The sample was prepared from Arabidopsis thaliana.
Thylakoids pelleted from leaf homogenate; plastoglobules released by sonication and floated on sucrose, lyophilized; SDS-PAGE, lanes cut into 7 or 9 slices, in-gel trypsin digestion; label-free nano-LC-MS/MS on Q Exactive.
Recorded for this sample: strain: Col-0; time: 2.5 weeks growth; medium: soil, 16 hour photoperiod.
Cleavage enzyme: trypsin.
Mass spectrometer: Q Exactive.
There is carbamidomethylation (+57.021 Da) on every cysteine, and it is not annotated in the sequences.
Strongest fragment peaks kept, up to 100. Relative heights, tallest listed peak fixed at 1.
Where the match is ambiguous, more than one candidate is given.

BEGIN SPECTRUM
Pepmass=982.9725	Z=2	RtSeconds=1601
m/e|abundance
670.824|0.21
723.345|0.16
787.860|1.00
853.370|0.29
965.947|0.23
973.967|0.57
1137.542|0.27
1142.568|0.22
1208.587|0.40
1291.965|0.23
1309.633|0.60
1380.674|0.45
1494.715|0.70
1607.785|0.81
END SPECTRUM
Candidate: GHYLNATAGTCE(me)EMIKR 10%; alternatively GHYLNATAGTCE(me)EMLKR 10%; alternatively GHYLNATAGTCEE(me)MIKR 10%; alternatively GHYLNATAGTCEEMIK(me)R 10%; alternatively something else 60%
Fragment ions under the best match:
973.967 → prec-18^2
1137.542 → y9
1208.587 → y10
1309.633 → y11
1380.674 → y12
1494.715 → y13
1607.785 → y14